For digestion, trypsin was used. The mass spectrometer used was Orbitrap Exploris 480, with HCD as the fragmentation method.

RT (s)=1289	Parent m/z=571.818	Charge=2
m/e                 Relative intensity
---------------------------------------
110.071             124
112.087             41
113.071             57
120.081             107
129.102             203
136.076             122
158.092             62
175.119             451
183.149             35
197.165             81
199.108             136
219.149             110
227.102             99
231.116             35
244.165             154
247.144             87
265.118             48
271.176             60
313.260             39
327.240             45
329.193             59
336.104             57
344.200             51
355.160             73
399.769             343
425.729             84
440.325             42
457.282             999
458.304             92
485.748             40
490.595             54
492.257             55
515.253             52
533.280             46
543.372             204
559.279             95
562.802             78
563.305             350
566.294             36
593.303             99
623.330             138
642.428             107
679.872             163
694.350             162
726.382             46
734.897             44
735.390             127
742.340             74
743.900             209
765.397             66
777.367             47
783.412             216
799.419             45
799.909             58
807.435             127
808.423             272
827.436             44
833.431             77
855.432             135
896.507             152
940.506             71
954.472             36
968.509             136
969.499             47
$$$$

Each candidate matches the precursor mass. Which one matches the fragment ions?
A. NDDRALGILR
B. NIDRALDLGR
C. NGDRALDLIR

A, i.e. NDDRALGILR.

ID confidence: 0.99
Assigned peaks:
R-NH3 immonium	112.09
y1-NH3	158.09
y1	175.12
y2-NH3	271.18
y7++	399.77
y8++	457.28
y4	458.30
parent-NH3++	563.31
y6	642.43
b7	742.34
a8	827.44
b8	855.43
b9	968.51